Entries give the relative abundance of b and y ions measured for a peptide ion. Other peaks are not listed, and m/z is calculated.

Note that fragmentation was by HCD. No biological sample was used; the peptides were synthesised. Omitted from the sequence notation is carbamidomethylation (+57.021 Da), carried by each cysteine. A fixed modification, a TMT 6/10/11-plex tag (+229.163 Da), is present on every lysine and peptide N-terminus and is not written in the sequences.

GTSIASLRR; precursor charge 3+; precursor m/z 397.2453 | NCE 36
- 175.119 100 = y1
- 222.656 5 = y3^2+
- 266.172 5 = y4^2+
- 287.192 8 = b1
- 301.690 8 = y5^2+
- 331.220 5 = y2
- 358.232 5 = y6^2+
- 388.239 26 = b2
- 401.748 4 = y7^2+
- 444.304 3 = y3
- 452.272 6 = y8^2+
- 475.271 100 = b3
- 508.309 12 = b8^2+
- 531.336 11 = y4
- 588.355 27 = b4
- 602.373 15 = y5
- 659.393 9 = b5
- 715.457 2 = y6
- 746.425 7 = b6

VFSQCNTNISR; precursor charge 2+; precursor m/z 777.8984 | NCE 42
- 175.119 82 = y1
- 262.151 21 = y2
- 329.239 100 = b1
- 375.235 13 = y3
- 476.307 50 = b2
- 489.278 15 = y4
- 563.339 35 = b3
- 590.326 13 = y5
- 691.398 39 = b4
- 704.369 11 = y6
- 851.428 15 = b5
- 864.399 12 = y7
- 965.471 14 = b6
- 992.458 7 = y8
- 1079.490 9 = y9
- 1180.562 8 = b8
- 1226.558 12 = y10

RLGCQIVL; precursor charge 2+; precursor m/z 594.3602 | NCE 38
- 132.102 4 = y1
- 231.170 10 = y2
- 344.254 2 = y3
- 358.707 10 = b4^2+
- 386.271 3 = b1
- 422.737 100 = b5^2+
- 479.279 74 = b6^2+
- 528.813 37 = b7^2+
- 556.377 3 = b3
- 716.407 4 = b4
- 844.466 21 = b5
- 957.550 10 = b6
- 1056.619 1 = b7

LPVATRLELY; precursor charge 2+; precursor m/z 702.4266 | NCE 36
- 182.081 3 = y1
- 295.165 3 = y2
- 343.254 48 = b1
- 434.284 5 = b6^2+
- 440.307 1 = b2
- 539.375 7 = b3
- 555.348 16 = b8^2+
- 610.413 9 = b4
- 611.890 5 = b9^2+
- 711.460 3 = b5
- 794.441 2 = y6
- 865.478 6 = y7
- 964.546 4 = y8
- 1061.599 100 = y9

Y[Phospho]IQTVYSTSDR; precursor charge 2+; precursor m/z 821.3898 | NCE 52
- 175.119 100 = y1
- 290.146 9 = y2
- 377.178 8 = y3
- 473.200 85 = b1
- 478.226 3 = y4
- 565.258 4 = y5
- 585.293 2 = y10^2+
- 586.284 27 = b2
- 714.343 21 = b3
- 728.321 2 = y6
- 815.390 3 = b4
- 827.389 2 = y7

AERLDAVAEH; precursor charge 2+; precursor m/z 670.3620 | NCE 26
- 156.077 79 = y1
- 285.119 13 = y2
- 301.207 2 = b1
- 356.156 17 = y3
- 407.735 12 = b5^2+
- 430.250 4 = b2
- 443.253 3 = b6^2+
- 455.225 3 = y4
- 492.787 7 = b7^2+
- 526.262 24 = y5
- 528.306 11 = b8^2+
- 586.351 2 = b3
- 592.827 100 = b9^2+
- 641.289 1 = y6
- 699.435 1 = b4
- 754.373 1 = y7
- 814.462 25 = b5
- 885.499 4 = b6
- 984.568 10 = b7
- 1055.605 10 = b8
- 1184.647 44 = b9